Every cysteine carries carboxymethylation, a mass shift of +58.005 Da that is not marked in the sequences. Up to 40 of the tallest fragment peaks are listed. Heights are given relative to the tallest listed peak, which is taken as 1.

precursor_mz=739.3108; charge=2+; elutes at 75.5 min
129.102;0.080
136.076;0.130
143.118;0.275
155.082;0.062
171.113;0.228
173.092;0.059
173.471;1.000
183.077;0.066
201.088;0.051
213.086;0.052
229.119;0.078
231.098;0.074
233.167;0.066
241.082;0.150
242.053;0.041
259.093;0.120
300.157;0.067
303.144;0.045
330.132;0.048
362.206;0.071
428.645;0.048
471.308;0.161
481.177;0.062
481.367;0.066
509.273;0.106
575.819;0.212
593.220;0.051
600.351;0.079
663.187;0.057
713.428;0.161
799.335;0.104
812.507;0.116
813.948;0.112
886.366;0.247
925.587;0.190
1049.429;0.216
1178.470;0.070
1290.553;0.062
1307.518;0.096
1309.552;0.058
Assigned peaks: 129.10: y1-H2O+ | 136.08: imm. Y | 143.12: a2+ | 171.11: b2+ | 300.16: b3+ | 362.21: y4+ | 509.27: y5+ | 799.34: y7+ | 886.37: y8+ | 1049.43: y9+ | 1178.47: y10+ | 1307.52: y11+
Leading candidate: AVEEYSCEFGSAK, 99%
PTMs: only the fixed ones
Elemental formula: C63H92N14O25S
Theoretical neutral mass: 1476.6079 Da
Bonds covered: 7 of 12
Neutral mass: 1476.607 Da
Termini: one end was not made by the enzyme

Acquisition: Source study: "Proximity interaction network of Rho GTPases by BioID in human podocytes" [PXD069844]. Source organism: Homo sapiens. Conditions of this sample: material: immortalized podocytes, streptavidin pulldown; treatment: BioID bait Rac1; genotype: nucleotide-free mutant. Proteins were proteolysed with trypsin. Run on Orbitrap Fusion.